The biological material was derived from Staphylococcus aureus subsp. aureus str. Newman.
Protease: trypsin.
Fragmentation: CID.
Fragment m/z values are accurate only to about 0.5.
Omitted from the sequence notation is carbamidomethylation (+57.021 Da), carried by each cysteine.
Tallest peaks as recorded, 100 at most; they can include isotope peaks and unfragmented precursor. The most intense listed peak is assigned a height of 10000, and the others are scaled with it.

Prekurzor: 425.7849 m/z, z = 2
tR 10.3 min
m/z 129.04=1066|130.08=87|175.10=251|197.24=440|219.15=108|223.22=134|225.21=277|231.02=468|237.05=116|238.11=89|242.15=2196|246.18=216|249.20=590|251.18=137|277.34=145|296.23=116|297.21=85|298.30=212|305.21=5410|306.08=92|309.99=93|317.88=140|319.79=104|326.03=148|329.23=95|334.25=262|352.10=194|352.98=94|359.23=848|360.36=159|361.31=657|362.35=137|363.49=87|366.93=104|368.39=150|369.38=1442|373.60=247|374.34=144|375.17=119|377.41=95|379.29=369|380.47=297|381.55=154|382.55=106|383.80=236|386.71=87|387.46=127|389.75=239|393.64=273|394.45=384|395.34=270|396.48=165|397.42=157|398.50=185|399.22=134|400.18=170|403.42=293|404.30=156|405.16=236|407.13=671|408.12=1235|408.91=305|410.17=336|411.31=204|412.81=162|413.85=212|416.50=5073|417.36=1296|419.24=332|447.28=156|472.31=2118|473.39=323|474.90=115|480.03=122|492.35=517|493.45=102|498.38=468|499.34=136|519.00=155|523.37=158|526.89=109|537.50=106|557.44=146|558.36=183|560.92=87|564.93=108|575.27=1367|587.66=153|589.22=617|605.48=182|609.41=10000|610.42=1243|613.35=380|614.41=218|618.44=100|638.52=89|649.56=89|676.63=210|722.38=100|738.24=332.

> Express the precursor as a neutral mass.
(m/z − 1.00728) × 2 = 849.555 Da.

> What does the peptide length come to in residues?
7 residues in total.

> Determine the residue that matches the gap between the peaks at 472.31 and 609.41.
Measured gap 137.10 versus residue mass 137.06: a match to histidine (H).

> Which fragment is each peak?
175.10 -> y(1) +R, 246.18 -> y(2) +A, 359.23 -> y(3) +L, 472.31 -> y(4) +I, 609.41 -> y(5) +H, 305.21 -> y(5) 2+, 369.38 -> y(6) 2+ +K, 242.15 -> b(2) +IK, 379.29 -> b(3) +H, 492.35 -> b(4) +I, 225.21 -> b(2)-NH3, 361.31 -> b(3)-H2O, 416.50 -> precursor-H2O 2+, 360.36 -> y(3) isotope, 362.35 -> b(3)-H2O isotope, 473.39 -> y(4) isotope, 493.45 -> b(4) isotope, 610.42 -> y(5) isotope

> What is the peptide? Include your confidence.
IKHILAR
Conf.: 99%

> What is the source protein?
Acetolactate synthase (ilvB, A0A0H3K9N7), residues 73 to 79.